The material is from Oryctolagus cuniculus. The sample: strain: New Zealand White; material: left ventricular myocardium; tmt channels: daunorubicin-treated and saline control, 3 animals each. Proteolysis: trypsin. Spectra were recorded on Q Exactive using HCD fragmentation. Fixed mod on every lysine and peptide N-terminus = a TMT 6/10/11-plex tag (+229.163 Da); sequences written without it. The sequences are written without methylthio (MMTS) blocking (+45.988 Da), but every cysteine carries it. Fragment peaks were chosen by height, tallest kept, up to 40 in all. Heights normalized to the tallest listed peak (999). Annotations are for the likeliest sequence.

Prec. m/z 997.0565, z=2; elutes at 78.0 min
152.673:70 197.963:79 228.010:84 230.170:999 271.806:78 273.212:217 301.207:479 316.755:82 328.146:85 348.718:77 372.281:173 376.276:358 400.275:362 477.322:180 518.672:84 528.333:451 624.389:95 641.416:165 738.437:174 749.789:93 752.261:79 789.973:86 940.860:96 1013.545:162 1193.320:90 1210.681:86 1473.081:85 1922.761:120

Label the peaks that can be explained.
  230.170 tag ion
  273.212 a1
  301.207 b1
  372.281 a2
  376.276 y1
  400.275 b2
  477.322 y2
  528.333 b3
  624.389 y3
  641.416 b4
  738.437 y4
  1013.545 b7

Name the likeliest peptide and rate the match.
AVQLENELENFTK
Posterior probability: 99%
Alternatives: none in contention

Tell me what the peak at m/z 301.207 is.
Ion: b1. m/z: 301.207. Corresponds to the first residue (A), charge 1+.

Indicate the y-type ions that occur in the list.
y1, y2, y3 and y4.

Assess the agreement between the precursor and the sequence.
Theoretical m/z = 997.0540, thus error = +2.6 ppm.